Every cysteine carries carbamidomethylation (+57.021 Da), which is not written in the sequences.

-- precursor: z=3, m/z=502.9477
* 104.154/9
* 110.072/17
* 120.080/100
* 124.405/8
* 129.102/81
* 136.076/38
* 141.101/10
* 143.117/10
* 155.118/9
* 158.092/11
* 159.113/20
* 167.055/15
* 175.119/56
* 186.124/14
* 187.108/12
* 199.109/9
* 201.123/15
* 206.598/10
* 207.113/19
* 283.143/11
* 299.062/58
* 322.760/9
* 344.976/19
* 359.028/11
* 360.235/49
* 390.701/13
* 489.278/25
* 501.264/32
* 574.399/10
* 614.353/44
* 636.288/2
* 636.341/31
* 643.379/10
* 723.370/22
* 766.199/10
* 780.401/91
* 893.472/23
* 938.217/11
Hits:
- KSVADLLGSFEGKR | 99%
PTMs: none
Calculated monoisotopic mass: 1505.8202 Da
Precursor mass error: +0.7 ppm
Matched intensity: 58%
Bonds covered: 8 of 13
Protein: Coiled-coil domain-containing protein 80 (Ccdc80, Q6QD51)
Position in protein: 609-622
Measured neutral mass: 1505.821 Da
Residues the ladder does not order: K1-D5, G12-K13
Annotated peaks: imm(F) = 120.08 | y7 = 780.40 | y1 = 175.12 | y3 = 360.24 | b6 = 614.35 | b5 = 501.26 | y5 = 636.34 | y4 = 489.28 | y8 = 893.47 | y6 = 723.37 | internal-SV-CO = 159.11 | internal-GK = 186.12 | y7 2+ = 390.70 | internal-SV = 187.11 | y1-NH3 = 158.09 | b2-NH3 = 199.11

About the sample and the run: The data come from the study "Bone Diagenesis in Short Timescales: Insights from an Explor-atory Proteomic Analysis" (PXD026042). Sample: Rattus rattus. Bone decalcified in 10% formic acid; the insoluble pellet was extracted with guanidine hydrochloride, buffer-exchanged, reduced, alkylated, trypsin-digested and C18-desalted; nanoLC-MS/MS on a Q Exactive Plus with a top-10 DDA method. Sample details: material: limb bone; extract: acid-insoluble guanidine hydrochloride extract. Cleavage enzyme: trypsin.